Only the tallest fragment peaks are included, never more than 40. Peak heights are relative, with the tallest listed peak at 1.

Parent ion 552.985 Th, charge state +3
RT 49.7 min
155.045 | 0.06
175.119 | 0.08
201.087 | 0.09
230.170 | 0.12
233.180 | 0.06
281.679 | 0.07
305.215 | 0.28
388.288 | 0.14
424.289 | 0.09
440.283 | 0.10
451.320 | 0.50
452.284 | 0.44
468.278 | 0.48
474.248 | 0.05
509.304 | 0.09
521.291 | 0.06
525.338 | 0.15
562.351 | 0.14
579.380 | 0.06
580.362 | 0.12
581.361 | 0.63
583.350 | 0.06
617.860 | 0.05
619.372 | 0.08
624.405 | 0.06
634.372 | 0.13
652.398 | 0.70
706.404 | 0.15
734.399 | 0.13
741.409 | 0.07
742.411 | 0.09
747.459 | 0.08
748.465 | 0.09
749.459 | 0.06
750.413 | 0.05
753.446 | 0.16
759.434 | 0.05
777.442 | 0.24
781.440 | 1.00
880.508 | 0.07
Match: (+304.21)-YLAEVAS(-18.01)GEK(+304.21) 45% / (+304.21)-YLAEVASGE(-18.01)K(+304.21) 40% / other 15%
The fragments leave the site open.
Source protein: 14-3-3 protein eta (YWHAH, Q04917); Location: 133-142; Organism: Homo sapiens
Ions assigned (top candidate):
155.045 | 0.06 (?)
175.119 | 0.08 (?)
201.087 | 0.09 (internal AE)
230.170 | 0.12 (?)
233.180 | 0.06 (?)
281.679 | 0.07 (y2-H2O^2)
305.215 | 0.28 (whole tag)
388.288 | 0.14 (?)
424.289 | 0.09 (?)
440.283 | 0.10 (a1)
451.320 | 0.50 (y1)
452.284 | 0.44 (?)
468.278 | 0.48 (b1)
474.248 | 0.05 (?)
509.304 | 0.09 (?)
521.291 | 0.06 (?)
525.338 | 0.15 (?)
562.351 | 0.14 (y2-H2O)
579.380 | 0.06 (?)
580.362 | 0.12 (y2)
581.361 | 0.63 (b2)
583.350 | 0.06 (?)
617.860 | 0.05 (?)
619.372 | 0.08 (y3-H2O)
624.405 | 0.06 (a3)
634.372 | 0.13 (?)
652.398 | 0.70 (b3)
706.404 | 0.15 (y4)
734.399 | 0.13 (?)
741.409 | 0.07 (?)
742.411 | 0.09 (?)
747.459 | 0.08 (?)
748.465 | 0.09 (?)
749.459 | 0.06 (?)
750.413 | 0.05 (?)
753.446 | 0.16 (a4)
759.434 | 0.05 (y5-H2O)
777.442 | 0.24 (y5)
781.440 | 1.00 (b4)
880.508 | 0.07 (b5)

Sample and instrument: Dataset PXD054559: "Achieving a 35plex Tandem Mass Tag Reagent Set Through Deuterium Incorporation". In terms of species, the sample is from Homo sapiens. The digestion used trypsin. The experiment used HCD for fragmentation.